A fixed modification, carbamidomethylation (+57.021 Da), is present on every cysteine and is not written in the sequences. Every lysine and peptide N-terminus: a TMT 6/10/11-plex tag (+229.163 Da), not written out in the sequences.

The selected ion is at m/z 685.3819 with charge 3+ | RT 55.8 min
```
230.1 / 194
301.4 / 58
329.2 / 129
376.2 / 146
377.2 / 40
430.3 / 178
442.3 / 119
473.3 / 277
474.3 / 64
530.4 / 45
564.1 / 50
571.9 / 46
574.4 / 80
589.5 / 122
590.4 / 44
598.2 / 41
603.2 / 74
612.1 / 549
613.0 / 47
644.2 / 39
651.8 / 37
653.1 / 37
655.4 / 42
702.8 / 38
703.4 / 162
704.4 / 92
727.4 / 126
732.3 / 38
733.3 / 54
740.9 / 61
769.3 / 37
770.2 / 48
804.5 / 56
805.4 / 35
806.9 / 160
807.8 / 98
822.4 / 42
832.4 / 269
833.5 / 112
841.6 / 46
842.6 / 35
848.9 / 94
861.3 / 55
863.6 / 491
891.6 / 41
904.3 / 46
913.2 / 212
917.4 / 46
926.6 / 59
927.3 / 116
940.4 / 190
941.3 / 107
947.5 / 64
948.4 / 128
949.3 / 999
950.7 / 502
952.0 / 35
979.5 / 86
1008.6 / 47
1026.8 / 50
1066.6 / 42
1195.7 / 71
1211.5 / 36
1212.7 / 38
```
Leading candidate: VLFNEFSERETPK
ID confidence: very high, 99%
Mods: only the fixed ones; Elemental formula: C88[13C]8H150N20[15N]2O27; Precursor error: -0.5 ppm; Share of listed intensity explained: 43%; Cleavages seen: 10 of 12; Protein match: Uncharacterized protein (PCAL00307_LOCUS22183, A0A7S4A888); Protein's organism: Pelagomonas calceolata; Measured neutral mass: 2053.124 Da; Residues the ladder does not order: N4-E5, R9-E10
Fragment ions: 329.2 b1, 376.2 y1, 377.2 y1 isotope, 430.3 y5 2+, 442.3 b2, 473.3 y2, 474.3 y2 isotope, 574.4 y3, 589.5 b8-H2O 2+ or b3, 612.1 y8 2+, 703.4 y4 or b4, 733.3 y10 2+, 740.9 b10 2+, 806.9 y11 2+, 832.4 b5, 833.5 b5 isotope, 841.6 y5-H2O, 863.6 y12 2+, 979.5 b6, 1066.6 b7, 1195.7 b8

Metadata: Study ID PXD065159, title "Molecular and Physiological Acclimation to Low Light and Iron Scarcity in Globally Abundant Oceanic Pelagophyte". Organism: Pelagomonas calceolata. The study examines how the marine pelagophyte Pelagomonas calceolata acclimates to combined iron and light limitation. Cultures grown at high or low light and iron replete, deplete, or iron-resupplied were sampled at day and night for TMT-labelled proteomics, pooled into five TMT 10-plex sets with internal reference channels and fractionated by high-pH chromatography. Sample details: strain: CCMP1756; material: cells; medium: Aquil synthetic seawater; mixed conditions: iron replete, deplete and resupply at high and low light, day and night, plus pooled reference; fraction: 3. The digesting enzyme was trypsin. Spectra from LTQ Orbitrap Velos, fragmentation method CID. Low-resolution MS/MS; allow 0.5 m/z on fragment masses.